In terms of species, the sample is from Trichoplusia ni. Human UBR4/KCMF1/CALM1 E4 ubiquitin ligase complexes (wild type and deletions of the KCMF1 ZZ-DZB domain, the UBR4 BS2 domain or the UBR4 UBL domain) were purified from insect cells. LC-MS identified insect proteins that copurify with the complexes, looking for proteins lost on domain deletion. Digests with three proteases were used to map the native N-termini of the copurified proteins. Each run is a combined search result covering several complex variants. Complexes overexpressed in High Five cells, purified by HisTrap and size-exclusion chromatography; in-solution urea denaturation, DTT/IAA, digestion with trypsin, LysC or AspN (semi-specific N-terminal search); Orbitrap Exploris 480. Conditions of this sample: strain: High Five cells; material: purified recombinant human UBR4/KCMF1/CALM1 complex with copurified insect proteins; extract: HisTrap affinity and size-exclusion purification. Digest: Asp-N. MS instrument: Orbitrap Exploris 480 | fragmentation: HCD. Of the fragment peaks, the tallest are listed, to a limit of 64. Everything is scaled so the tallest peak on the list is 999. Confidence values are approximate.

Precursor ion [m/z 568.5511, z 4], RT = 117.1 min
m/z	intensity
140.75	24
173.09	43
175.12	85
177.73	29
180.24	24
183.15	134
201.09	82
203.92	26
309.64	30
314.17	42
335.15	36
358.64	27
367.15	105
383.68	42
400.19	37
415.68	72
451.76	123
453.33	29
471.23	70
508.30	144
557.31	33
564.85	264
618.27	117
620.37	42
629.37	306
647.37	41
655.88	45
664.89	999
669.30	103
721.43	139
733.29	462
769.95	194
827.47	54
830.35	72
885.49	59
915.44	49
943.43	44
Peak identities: 175.12 y1 | 769.95 y13 2+ | 827.47 y14 2+ | 618.27 b5 | 733.29 b6 | 471.23 b4-H2O
Interpretation: M(ox)EVIEDGNIMDRIPILLQR
Probability: 55%
Measured neutral mass: 2270.175 Da